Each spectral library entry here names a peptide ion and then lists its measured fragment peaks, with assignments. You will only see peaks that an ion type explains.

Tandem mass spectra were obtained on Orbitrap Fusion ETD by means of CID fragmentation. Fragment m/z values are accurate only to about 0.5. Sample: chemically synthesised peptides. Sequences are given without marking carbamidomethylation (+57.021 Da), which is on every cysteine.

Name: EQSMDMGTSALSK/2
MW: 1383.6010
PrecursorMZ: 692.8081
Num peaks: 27
234.17 9 y2
345.21 12 b3
347.27 10 y3
418.27 10 y4
476.19 9 b4
505.32 17 y5
573.27 28 b5-H2O
591.31 17 b5
592.46 7 b5 M+1
606.35 12 y6
628.32 10 y12 2+
646.32 7 y7-NH3
663.42 61 y7
664.45 22 y7 M+1
683.68 100 p-H2O 2+
704.23 8 b6-H2O
722.23 16 b6
794.43 36 y8
795.41 9 y8 M+1
909.40 50 y9
910.40 16 y9 M+1
1020.38 9 b10-H2O
1040.49 26 y10
1041.48 12 y10 M+1
1127.47 9 y11
1151.46 10 b11
1238.52 10 b12
Match probability: 99%

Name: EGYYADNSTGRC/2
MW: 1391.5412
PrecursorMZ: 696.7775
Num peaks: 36
332.17 8 b3-H2O
335.23 9 y2
350.16 22 b3
392.20 40 y3
485.27 10 a4
493.24 43 y4
494.21 10 y4 M+1
495.21 50 b4-H2O
496.23 11 b4-H2O M+1
513.36 15 b4 or y9-H2O 2+
522.35 23 y9 2+
556.25 7 a5
566.24 49 b5-H2O
567.26 12 b5-H2O M+1
580.33 48 y5
581.39 16 y5 M+1
584.29 15 b5
632.45 11 y11 2+
676.24 8 y6-H2O
677.30 21 y6-NH3
681.30 17 b6-H2O
682.27 8 b6-H2O M+1
687.61 73 p-H2O 2+
792.27 18 y7-NH3
795.32 12 b7-H2O
809.33 100 y7
810.30 29 y7 M+1
863.39 10 y8-NH3
880.37 97 y8
881.37 29 y8 M+1
984.43 7 b9-NH3
1043.41 46 y9
1044.43 18 y9 M+1
1196.46 20 b11-H2O
1214.45 28 b11
1215.47 14 b11 M+1
Match probability: 99%

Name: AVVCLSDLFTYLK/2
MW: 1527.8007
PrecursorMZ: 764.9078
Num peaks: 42
260.19 9 y2
270.14 4 b3
423.31 11 y3
424.27 4 y3 M+1
430.25 6 b4
515.37 5 a5
524.35 27 y4
543.33 16 b5
544.32 4 b5 M+1
630.31 22 b6
671.35 29 y5
672.43 7 y5 M+1
680.10 100 y11 2+
727.39 3 b7-H2O
745.42 6 b7
755.73 19 p-H2O 2+
784.48 11 y6
785.45 3 y6 M+1
840.48 3 b8-H2O
858.45 13 b8
859.48 5 b8 M+1
899.48 22 y7
900.48 9 y7 M+1
986.55 72 y8
987.52 35 y8 M+1
1005.46 18 b9
1006.50 10 b9 M+1
1088.51 3 b10-H2O
1099.61 38 y9
1100.57 17 y9 M+1
1106.54 9 b10
1107.56 5 b10 M+1
1251.55 4 b11-H2O
1252.54 4 b11-H2O M+1
1259.55 33 y10
1260.60 21 y10 M+1
1269.58 4 b11
1270.59 3 b11 M+1
1358.71 9 y11
1359.71 5 y11 M+1
1382.66 9 b12
1383.70 9 b12 M+1
Match probability: 99%

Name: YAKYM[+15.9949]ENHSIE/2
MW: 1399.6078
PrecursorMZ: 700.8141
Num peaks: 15
438.25 13 y7 2+
485.26 5 y4
583.94 25 y9 2+
599.46 10 y5
627.46 58 b10 2+
656.21 7 b5-NH3
673.21 11 b5
674.16 6 b5 M+1
692.08 100 p-H2O 2+
802.33 6 b6
875.34 6 y7
1038.46 14 y8
1039.44 8 y8 M+1
1053.41 7 b8
1054.40 5 b8 M+1
Match probability: 99%

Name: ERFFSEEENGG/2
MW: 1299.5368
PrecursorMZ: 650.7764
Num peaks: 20
359.11 10 y4-NH3
505.27 9 y5
562.29 15 b4-H2O
580.21 51 b4
581.36 7 b4 M+1
586.38 14 y10 2+
613.43 32 b10 2+
617.20 7 y6-NH3
641.62 100 p-H2O 2+
667.32 7 b5
704.24 9 y7-NH3
721.34 12 y7
778.33 12 b6-H2O
796.36 21 b6
797.45 7 b6 M+1
907.46 10 b7-H2O
925.38 22 b7
926.38 14 b7 M+1
1054.42 17 b8
1055.43 10 b8 M+1
Match probability: 99%

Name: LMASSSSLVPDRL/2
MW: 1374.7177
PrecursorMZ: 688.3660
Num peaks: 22
500.34 100 y4
501.31 18 y4 M+1
599.35 20 y5
600.36 5 y5 M+1
646.33 3 b7-H2O
664.33 3 b7
679.13 24 p-H2O 2+
712.41 6 y6
759.37 5 b8-H2O
777.35 7 b8
778.40 3 b8 M+1
799.47 5 y7
800.40 3 y7 M+1
858.45 24 b9-H2O
859.44 9 b9-H2O M+1
876.52 38 b9
877.50 12 b9 M+1
886.48 5 y8
887.49 2 y8 M+1
1060.59 4 y10
1131.54 7 y11
1132.58 3 y11 M+1
Match probability: 99%